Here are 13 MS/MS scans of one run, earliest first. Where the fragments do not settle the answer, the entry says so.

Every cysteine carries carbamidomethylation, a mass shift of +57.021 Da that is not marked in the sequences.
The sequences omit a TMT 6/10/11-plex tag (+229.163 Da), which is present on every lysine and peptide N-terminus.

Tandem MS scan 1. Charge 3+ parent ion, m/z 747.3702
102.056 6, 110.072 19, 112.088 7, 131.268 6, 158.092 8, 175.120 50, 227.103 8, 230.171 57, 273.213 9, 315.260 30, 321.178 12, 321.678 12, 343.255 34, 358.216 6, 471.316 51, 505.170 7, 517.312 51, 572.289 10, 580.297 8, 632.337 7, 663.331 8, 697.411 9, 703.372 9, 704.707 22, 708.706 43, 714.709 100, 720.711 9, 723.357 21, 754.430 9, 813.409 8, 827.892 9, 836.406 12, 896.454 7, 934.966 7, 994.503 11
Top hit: LQPEGQTS[Phospho]GSSRADGVSVR
Estimated probability: 0.30
Alternatives: LQPEGQTSGS[Phospho]SRADGVSVR (0.30); LQPEGQTSGSS[Phospho]RADGVSVR (0.25); LQPEGQT[Phospho]SGSSRADGVSVR (0.05)
Ion assignments (first sequence): 102.056 = immonium E | 112.088 = immonium R-NH3 | 158.092 = y1-NH3 | 175.120 = y1 | 227.103 = int. PE | 230.171 = whole tag | 315.260 = a1 | 343.255 = b1 | 471.316 = b2 | 517.312 = y5 | 580.297 = y12-H3PO4++ | 632.337 = y6 | 697.411 = b4 | 703.372 = y7 | 714.709 = p-H3PO4+++ | 723.357 = y15-H3PO4++ | 754.430 = b5 | 813.409 = b14-H3PO4++ | 836.406 = y17-H3PO4++ | 934.966 = b17-H3PO4++

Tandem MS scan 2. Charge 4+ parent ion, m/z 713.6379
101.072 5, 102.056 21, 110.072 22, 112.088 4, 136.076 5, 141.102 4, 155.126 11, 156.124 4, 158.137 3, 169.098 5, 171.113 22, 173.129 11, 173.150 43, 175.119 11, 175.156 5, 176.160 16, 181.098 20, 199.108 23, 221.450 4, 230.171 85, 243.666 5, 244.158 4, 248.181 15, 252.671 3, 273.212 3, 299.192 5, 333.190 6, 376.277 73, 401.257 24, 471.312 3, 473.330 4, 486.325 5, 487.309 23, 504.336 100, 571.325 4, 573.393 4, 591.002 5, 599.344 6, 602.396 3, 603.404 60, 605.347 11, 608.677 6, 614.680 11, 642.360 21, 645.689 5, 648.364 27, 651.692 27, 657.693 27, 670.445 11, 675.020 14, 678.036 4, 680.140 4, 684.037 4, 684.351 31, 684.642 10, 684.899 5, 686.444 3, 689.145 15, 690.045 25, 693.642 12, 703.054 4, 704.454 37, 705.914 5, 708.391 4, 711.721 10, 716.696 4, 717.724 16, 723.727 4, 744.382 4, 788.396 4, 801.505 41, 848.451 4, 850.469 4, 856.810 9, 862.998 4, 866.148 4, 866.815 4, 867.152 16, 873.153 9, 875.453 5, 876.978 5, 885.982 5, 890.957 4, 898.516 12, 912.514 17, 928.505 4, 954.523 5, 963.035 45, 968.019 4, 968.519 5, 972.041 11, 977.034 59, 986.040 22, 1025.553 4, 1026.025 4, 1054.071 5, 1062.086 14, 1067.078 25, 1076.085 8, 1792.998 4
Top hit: S[Phospho]QNKENLRPASSAEPTVQK
Estimated probability: 0.99
Ion assignments: 101.072 = immonium Q | 102.056 = immonium E | 112.088 = immonium R-NH3 | 230.171 = whole tag | 244.158 = y2-NH3++ | 252.671 = y2++ | 376.277 = y1 | 401.257 = y5++ | 486.325 = y2-H2O | 487.309 = y2-NH3 | 504.336 = y2 | 571.325 = b6-H3PO4++ | 603.404 = y3 | 684.351 = b14+++ | 686.444 = y4-H2O | 689.145 = p-H3PO4++++ | 704.454 = y4 | 705.914 = b8-H3PO4++ | 716.696 = b15+++ | 801.505 = y5 | 912.514 = b13-H3PO4++ | 928.505 = y15++ | 977.034 = b14-H3PO4++ | 1025.553 = b15-H3PO4++ | 1026.025 = b14++ | 1076.085 = b16-H3PO4++

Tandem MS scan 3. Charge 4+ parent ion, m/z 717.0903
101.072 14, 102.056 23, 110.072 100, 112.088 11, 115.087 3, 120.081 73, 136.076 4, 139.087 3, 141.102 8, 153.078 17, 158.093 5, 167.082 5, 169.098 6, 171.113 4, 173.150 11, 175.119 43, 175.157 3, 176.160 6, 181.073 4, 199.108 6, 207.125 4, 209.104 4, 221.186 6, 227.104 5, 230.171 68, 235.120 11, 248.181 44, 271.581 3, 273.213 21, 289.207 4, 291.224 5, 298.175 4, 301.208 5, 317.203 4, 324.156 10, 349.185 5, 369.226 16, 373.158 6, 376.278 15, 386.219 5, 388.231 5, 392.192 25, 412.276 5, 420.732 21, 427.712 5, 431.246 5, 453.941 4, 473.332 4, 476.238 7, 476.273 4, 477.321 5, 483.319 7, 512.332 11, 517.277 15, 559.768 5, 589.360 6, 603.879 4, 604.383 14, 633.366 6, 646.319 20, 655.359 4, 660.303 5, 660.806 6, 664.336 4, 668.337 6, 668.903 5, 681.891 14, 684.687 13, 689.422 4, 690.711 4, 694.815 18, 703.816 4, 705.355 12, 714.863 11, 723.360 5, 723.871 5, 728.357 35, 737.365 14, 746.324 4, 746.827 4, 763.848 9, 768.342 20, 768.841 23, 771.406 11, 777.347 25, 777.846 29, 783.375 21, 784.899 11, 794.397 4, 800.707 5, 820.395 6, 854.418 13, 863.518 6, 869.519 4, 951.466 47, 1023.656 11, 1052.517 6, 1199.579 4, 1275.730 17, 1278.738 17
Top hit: NSSPRS[Phospho]PTNSSEIFTPAHEENVR
Estimated probability: 0.80
Alternatives: NSS[Phospho]PRSPTNSSEIFTPAHEENVR (0.15)
Ion assignments (first sequence): 102.056 = immonium E | 110.072 = immonium H | 112.088 = immonium R-NH3 | 120.081 = immonium F | 141.102 = int. PA-CO | 158.093 = y1-NH3 | 169.098 = int. PA | 171.113 = int. PT-CO | 175.119 = y1 | 199.108 = int. PT | 209.104 = int. AH | 230.171 = whole tag | 386.219 = b5++ | 388.231 = y3 | 392.192 = y6++ | 420.732 = b6-H3PO4++ | 427.712 = y7++ | 431.246 = b2 | 476.238 = y8++ | 517.277 = y4 | 559.768 = b8-H2O++ | 646.319 = y5 | 660.303 = b10-H2O++ | 660.806 = b10-H2O++ M+1 | 703.816 = b11-H2O++ | 728.357 = b12-H3PO4++ | 768.342 = b12-H2O++ | 768.841 = b12-NH3++ | 777.347 = b12++ | 777.846 = b12++ M+1 | 783.375 = y6 | 784.899 = b13-H3PO4++ | 854.418 = y7 | 951.466 = y8 | 1052.517 = y9 | 1199.579 = y10

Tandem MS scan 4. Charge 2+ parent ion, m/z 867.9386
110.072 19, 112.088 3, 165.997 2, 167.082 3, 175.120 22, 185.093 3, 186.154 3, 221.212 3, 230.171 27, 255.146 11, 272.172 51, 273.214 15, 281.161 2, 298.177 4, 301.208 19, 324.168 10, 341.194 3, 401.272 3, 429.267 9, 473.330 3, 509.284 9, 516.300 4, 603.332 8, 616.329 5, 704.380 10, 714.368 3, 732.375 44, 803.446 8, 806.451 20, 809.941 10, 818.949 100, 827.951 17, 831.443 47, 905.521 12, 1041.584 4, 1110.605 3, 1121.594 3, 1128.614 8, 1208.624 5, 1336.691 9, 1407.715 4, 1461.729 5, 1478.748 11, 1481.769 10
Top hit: AQSSEVPLSPAS[Phospho]PR
Estimated probability: 0.98
Ion assignments: 112.088 = immonium R-NH3 | 167.082 = int. SP-H2O | 175.120 = y1 | 185.093 = int. SP | 230.171 = whole tag | 255.146 = y2-NH3 | 272.172 = y2 | 273.214 = a1 | 298.177 = int. PLS | 301.208 = b1 | 341.194 = y3-H3PO4 | 401.272 = a2 | 429.267 = b2 | 509.284 = y5-H3PO4 | 516.300 = b3 | 603.332 = b4 | 704.380 = a5 | 714.368 = b5-H2O | 732.375 = b5 | 803.446 = a6 | 806.451 = y8-H3PO4 | 818.949 = p-H3PO4++ | 831.443 = b6 | 905.521 = y9-H3PO4 | 1041.584 = b8 | 1110.605 = b9-H2O | 1121.594 = y11-H3PO4 | 1128.614 = b9 | 1336.691 = y13-H3PO4

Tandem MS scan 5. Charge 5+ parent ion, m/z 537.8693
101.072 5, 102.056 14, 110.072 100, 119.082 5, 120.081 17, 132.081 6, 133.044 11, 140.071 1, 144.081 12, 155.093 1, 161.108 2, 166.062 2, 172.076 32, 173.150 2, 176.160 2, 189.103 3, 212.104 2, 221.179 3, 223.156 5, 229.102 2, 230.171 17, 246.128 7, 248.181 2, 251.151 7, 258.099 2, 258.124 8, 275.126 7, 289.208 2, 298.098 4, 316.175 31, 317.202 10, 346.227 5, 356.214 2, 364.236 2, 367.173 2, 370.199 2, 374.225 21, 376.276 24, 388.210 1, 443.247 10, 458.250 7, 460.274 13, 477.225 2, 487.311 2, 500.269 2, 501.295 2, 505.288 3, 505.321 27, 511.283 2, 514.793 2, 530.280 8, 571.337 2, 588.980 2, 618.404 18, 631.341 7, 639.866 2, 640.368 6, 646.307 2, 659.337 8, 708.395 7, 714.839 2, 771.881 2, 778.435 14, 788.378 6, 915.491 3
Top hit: SGS[Phospho]SFETQHHHLLHCLEK
Estimated probability: 0.70
Alternatives: SGSS[Phospho]FETQHHHLLHCLEK (0.20); SGSSFET[Phospho]QHHHLLHCLEK (0.05)
Ion assignments (first sequence): 101.072 = immonium Q | 102.056 = immonium E | 110.072 = immonium H | 120.081 = immonium F | 133.044 = immonium C(cam) | 223.156 = int. HL-CO | 230.171 = whole tag | 251.151 = int. HL | 275.126 = int. HH | 289.208 = a1 | 298.098 = int. HC | 317.202 = b1 | 346.227 = a2 | 356.214 = b2-H2O | 364.236 = int. HLL | 367.173 = int. TQH | 374.225 = b2 | 376.276 = y1 | 388.210 = int. HHL | 443.247 = b3-H3PO4 | 458.250 = y5++ | 487.311 = y2-H2O | 501.295 = int. HHLL | 505.321 = y2 | 514.793 = y6++ | 530.280 = b4-H3PO4 | 571.337 = y7++ | 618.404 = y3 | 639.866 = y8++ | 708.395 = y9++ | 778.435 = y4 | 915.491 = y5

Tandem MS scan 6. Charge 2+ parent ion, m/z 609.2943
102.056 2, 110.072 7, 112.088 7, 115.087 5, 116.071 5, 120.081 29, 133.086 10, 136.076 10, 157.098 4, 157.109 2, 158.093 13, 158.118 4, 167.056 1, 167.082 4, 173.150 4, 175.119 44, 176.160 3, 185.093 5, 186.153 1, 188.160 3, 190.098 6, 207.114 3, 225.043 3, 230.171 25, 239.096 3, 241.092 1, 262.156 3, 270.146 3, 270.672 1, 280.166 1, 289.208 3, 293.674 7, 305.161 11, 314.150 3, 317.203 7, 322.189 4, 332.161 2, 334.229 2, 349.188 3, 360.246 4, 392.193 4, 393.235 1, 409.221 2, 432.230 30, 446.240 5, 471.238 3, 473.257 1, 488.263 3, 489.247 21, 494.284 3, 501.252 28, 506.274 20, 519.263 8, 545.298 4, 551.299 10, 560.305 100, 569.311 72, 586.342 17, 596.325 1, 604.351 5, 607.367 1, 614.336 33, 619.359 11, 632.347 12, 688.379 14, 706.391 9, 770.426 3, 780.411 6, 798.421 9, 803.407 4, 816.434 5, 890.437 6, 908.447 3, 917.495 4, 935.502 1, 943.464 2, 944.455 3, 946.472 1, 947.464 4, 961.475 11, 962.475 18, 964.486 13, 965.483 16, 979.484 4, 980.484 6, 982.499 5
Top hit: SDS[Phospho]LPSFR
Estimated probability: 0.99
Ion assignments: 112.088 = immonium R-NH3 | 120.081 = immonium F | 157.098 = int. PS-CO | 157.109 = y1-H2O | 158.093 = y1-NH3 | 167.082 = int. PS-H2O | 175.119 = y1 | 185.093 = int. PS | 230.171 = whole tag | 289.208 = a1 | 305.161 = y2-NH3 | 314.150 = int. PSF-H2O | 317.203 = b1 | 322.189 = y2 | 332.161 = int. PSF | 392.193 = y3-NH3 | 409.221 = y3 | 432.230 = b2 | 488.263 = y4-H2O | 489.247 = y4-NH3 | 501.252 = b3-H3PO4 | 506.274 = y4 | 560.305 = p-H3PO4++ | 614.336 = b4-H3PO4 | 619.359 = y5 | 688.379 = y6-H3PO4 | 798.421 = b6-H3PO4 | 803.407 = y7-H3PO4

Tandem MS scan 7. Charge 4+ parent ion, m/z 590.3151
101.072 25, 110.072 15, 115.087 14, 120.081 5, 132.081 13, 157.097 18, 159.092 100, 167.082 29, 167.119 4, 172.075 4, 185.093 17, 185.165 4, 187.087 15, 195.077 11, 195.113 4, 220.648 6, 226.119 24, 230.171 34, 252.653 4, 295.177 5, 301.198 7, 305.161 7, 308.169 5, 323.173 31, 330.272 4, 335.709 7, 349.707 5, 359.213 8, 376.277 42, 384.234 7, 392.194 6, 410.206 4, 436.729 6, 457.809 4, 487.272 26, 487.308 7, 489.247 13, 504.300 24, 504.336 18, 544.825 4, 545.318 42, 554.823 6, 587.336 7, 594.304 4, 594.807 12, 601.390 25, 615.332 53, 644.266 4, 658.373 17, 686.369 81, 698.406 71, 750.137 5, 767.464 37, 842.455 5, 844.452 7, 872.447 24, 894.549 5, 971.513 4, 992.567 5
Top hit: EQQAWVISPPQPS[Phospho]PQK
Estimated probability: 0.99
Ion assignments: 101.072 = immonium Q | 157.097 = int. SP-CO | 159.092 = immonium W | 167.082 = int. SP-H2O | 167.119 = int. PP-CO | 185.093 = int. SP | 195.113 = int. PP | 226.119 = int. PQ | 230.171 = whole tag | 301.198 = y3++ | 323.173 = int. PPQ | 335.709 = y4-H3PO4++ | 359.213 = b1 | 376.277 = y1 | 384.234 = y5-H3PO4++ | 410.206 = int. SPPQ | 487.272 = b2 | 487.308 = y2-NH3 | 504.336 = y2 | 545.318 = y8-H3PO4++ | 587.336 = a3 | 594.304 = y8++ | 601.390 = y3 | 615.332 = b3 | 658.373 = a4 | 686.369 = b4 | 767.464 = y5-H3PO4 | 844.452 = a5 | 872.447 = b5 | 971.513 = b6 | 992.567 = y7-H3PO4

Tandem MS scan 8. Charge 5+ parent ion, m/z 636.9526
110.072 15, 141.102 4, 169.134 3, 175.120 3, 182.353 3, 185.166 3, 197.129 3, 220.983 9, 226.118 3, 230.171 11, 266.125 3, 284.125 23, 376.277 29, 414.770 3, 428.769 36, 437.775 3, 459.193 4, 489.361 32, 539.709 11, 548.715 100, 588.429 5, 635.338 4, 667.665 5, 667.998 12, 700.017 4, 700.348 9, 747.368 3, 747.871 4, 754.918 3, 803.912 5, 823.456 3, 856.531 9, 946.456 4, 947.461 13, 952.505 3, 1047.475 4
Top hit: GEKT[Phospho]PPDTELHQEPVPADLVLK
Estimated probability: 0.85
Alternatives: GEKTPPDT[Phospho]ELHQEPVPADLVLK (0.05)
Ion assignments (first sequence): 110.072 = immonium H | 230.171 = whole tag | 284.125 = int. PAD | 376.277 = y1 | 428.769 = b4-H3PO4++ | 489.361 = y2 | 588.429 = y3 | 667.665 = b13+++ | 700.017 = b14+++ | 700.348 = b14+++ M+1 | 747.368 = b9++ | 747.871 = b9++ M+1 | 754.918 = b10-H3PO4++ | 803.912 = b10++ | 823.456 = b11-H3PO4++ | 856.531 = b4-H3PO4

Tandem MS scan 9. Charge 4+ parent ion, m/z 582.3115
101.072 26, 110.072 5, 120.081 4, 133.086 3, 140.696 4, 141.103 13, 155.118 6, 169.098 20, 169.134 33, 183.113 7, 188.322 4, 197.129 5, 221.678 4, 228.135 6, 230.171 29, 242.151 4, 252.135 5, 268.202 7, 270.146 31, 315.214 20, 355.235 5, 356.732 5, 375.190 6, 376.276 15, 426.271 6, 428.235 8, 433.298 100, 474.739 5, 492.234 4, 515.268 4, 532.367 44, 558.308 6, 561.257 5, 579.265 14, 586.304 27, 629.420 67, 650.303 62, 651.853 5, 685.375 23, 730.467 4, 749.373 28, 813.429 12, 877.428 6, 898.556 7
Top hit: M[Oxidation]DSAVQAS[Phospho]LSLPATPVGK
Estimated probability: 0.50
Alternatives: M[Oxidation]DSAVQASLS[Phospho]LPATPVGK (0.45)
Ion assignments (first sequence): 101.072 = immonium Q | 141.103 = int. PA-CO | 169.098 = int. PA | 169.134 = int. PV-CO | 197.129 = int. PV | 228.135 = int. VQ | 230.171 = whole tag | 252.135 = int. PAT-H2O | 270.146 = int. PAT | 315.214 = y4++ | 356.732 = y5-H2O++ | 376.276 = y1 | 428.235 = b2-CH4SO | 433.298 = y2 | 492.234 = b2 | 515.268 = b3-CH4SO | 532.367 = y3 | 561.257 = b3-H2O | 579.265 = b3 | 586.304 = b4-CH4SO | 629.420 = y4 | 650.303 = b4 | 685.375 = b5-CH4SO | 730.467 = y5 | 749.373 = b5 | 813.429 = b6-CH4SO | 877.428 = b6 | 898.556 = y7

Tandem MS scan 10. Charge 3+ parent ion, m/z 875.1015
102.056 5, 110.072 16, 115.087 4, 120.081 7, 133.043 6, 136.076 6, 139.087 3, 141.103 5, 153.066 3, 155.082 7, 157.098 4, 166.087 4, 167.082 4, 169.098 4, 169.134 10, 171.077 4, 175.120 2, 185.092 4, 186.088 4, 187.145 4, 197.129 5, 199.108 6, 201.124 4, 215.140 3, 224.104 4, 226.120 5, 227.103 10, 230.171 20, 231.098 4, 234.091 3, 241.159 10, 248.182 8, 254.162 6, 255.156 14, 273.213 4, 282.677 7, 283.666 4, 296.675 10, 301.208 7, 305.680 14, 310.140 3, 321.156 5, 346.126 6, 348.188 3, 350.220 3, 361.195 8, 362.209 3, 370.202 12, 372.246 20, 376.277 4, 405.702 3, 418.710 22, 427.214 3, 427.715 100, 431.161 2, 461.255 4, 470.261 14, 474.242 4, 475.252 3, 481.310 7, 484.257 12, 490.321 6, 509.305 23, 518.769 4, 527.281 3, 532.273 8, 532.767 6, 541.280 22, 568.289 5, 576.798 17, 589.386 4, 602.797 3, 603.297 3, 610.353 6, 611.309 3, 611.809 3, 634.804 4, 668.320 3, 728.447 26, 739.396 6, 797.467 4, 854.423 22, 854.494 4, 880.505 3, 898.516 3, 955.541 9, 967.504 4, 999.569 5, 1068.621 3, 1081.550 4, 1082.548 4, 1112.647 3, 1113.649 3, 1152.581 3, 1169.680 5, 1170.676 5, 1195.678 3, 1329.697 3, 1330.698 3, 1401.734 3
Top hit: AAHTEDINACTLTTS[Phospho]PRLPVF
Estimated probability: 0.95
Ion assignments: 102.056 = immonium E | 110.072 = immonium H | 120.081 = immonium F | 133.043 = immonium C(cam) | 166.087 = y1 | 169.134 = int. PV-CO | 186.088 = int. NA | 187.145 = int. TL-CO | 197.129 = int. PV | 215.140 = int. TL | 230.171 = whole tag | 231.098 = int. TE | 254.162 = int. PR | 255.156 = b3++ | 273.213 = a1 | 296.675 = b4-H2O++ | 301.208 = b1 | 305.680 = b4++ | 346.126 = int. TED | 361.195 = b5-H2O++ | 362.209 = y3 | 370.202 = b5++ | 372.246 = b2 | 418.710 = b6-H2O++ | 427.715 = b6++ | 475.252 = b7-H2O++ | 481.310 = a3 | 484.257 = b7++ | 509.305 = b3 | 532.273 = b8-H2O++ | 532.767 = b8-NH3++ | 541.280 = b8++ | 568.289 = b9-NH3++ | 576.798 = b9++ | 610.353 = b4 | 728.447 = y6 | 739.396 = b5 | 797.467 = y7-H3PO4 | 854.423 = b6 | 898.516 = y8-H3PO4 | 967.504 = b7 | 999.569 = y9-H3PO4 | 1081.550 = b8 | 1082.548 = b18-H3PO4++ | 1112.647 = y10-H3PO4 | 1113.649 = y10-H3PO4 M+1 | 1152.581 = b9

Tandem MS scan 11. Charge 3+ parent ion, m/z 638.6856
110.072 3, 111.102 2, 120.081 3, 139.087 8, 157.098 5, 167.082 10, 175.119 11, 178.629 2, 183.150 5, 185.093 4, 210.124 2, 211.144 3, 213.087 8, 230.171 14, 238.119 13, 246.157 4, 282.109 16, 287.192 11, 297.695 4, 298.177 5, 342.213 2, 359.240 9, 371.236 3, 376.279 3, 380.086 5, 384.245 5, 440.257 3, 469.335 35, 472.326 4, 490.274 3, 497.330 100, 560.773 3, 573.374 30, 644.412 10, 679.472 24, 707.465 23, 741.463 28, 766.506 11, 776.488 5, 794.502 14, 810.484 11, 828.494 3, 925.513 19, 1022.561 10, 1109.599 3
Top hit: GPLPLSPDS[Phospho]PATLLAR
Estimated probability: 0.99
Ion assignments: 157.098 = int. SP-CO | 167.082 = int. SP-H2O | 175.119 = y1 | 183.150 = int. PL-CO | 185.093 = int. SP | 211.144 = int. PL | 213.087 = int. PD | 230.171 = whole tag | 246.157 = y2 | 287.192 = b1 | 298.177 = int. PLS | 342.213 = y3-NH3 | 359.240 = y3 | 371.236 = y7++ | 380.086 = int. PDS[Phospho] | 384.245 = b2 | 469.335 = a3 | 472.326 = y4 | 497.330 = b3 | 560.773 = y10++ | 573.374 = y5 | 644.412 = y6 | 679.472 = a5 | 707.465 = b5 | 741.463 = y7 | 766.506 = a6 | 776.488 = b6-H2O | 794.502 = b6 | 810.484 = y8-H3PO4 | 925.513 = y9-H3PO4 | 1022.561 = y10-H3PO4 | 1109.599 = y11-H3PO4

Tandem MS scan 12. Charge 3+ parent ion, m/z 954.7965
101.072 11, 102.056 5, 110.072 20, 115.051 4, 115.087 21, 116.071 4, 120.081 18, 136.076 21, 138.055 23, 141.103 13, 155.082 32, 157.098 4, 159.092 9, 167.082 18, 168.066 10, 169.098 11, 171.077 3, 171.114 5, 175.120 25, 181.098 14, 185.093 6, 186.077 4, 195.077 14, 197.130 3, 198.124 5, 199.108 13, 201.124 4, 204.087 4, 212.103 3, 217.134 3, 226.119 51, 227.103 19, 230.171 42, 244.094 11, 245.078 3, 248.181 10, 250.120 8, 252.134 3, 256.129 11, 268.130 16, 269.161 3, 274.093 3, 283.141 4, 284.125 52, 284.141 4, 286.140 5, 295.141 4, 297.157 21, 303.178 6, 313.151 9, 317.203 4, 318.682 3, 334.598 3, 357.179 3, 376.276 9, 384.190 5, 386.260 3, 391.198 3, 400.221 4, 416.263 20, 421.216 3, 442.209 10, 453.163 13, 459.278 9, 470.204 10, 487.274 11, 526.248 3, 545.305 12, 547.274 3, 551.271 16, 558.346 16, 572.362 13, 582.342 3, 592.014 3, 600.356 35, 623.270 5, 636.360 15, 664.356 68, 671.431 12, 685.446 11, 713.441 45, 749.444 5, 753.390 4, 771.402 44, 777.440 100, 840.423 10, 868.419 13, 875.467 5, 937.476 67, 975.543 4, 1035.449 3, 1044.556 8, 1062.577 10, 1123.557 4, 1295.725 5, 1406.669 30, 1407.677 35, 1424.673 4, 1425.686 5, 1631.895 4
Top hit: SM[Oxidation]SLIPTSPQAPGEWPS[Phospho]PEELGAR
Estimated probability: 0.99
Ion assignments: 101.072 = immonium Q | 102.056 = immonium E | 159.092 = immonium W | 175.120 = y1 | 226.119 = int. APG | 230.171 = whole tag | 268.130 = int. PTS-H2O | 284.125 = int. PGE | 286.140 = int. PTS | 295.141 = int. SPQ-H2O | 297.157 = int. PQA | 303.178 = y3 | 313.151 = int. SPQ | 317.203 = b1 | 384.190 = int. SPQA | 416.263 = y4 | 470.204 = int. PGEW | 487.274 = b3-CH4SO | 526.248 = int. PEELG | 545.305 = y5 | 551.271 = b3 | 600.356 = b4-CH4SO | 636.360 = a4 | 664.356 = b4 | 713.441 = b5-CH4SO | 749.444 = a5 | 753.390 = y7-H2O | 771.402 = y7 | 777.440 = b5 | 840.423 = y8-H3PO4 | 937.476 = y9-H3PO4 | 975.543 = b7 | 1035.449 = y9 | 1044.556 = b8-H2O | 1062.577 = b8 | 1123.557 = y10-H3PO4 | 1406.669 = y13-H3PO4 | 1407.677 = y13-H3PO4 M+1

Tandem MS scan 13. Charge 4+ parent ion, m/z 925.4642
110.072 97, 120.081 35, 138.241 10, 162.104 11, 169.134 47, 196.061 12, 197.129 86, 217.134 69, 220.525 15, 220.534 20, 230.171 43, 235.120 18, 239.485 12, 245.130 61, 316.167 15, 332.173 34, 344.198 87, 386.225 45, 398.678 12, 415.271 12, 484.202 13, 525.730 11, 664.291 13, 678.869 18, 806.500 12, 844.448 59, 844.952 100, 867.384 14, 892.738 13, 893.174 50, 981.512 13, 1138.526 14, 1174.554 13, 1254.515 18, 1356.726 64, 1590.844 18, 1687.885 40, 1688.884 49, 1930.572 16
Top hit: SS[Phospho]PTGGAGGSADPFAPVFVPPHPGISGGLGGALSGASR
Estimated probability: 0.55
Alternatives: S[Phospho]SPTGGAGGSADPFAPVFVPPHPGISGGLGGALSGASR (0.05)
Ion assignments (first sequence): 110.072 = immonium H | 120.081 = immonium F | 230.171 = whole tag | 316.167 = y3-NH3 | 332.173 = int. PPH | 344.198 = int. PVF | 386.225 = b2-H3PO4 | 484.202 = b2 | 664.291 = b4-H2O | 678.869 = y16++ | 844.448 = y19++ | 844.952 = y19++ M+1 | 867.384 = b7 | 1254.515 = b12 | 1356.726 = y16 | 1590.844 = y18 | 1687.885 = y19 | 1688.884 = y19 M+1

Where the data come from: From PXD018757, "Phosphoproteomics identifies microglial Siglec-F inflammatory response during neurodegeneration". The biological source of the sample is Mus musculus. Conditions of this sample: method: TMT labelled, phosphopeptide enrichment, LC-MS/MS. The peptides result from digestion with trypsin. Dissociation method: HCD.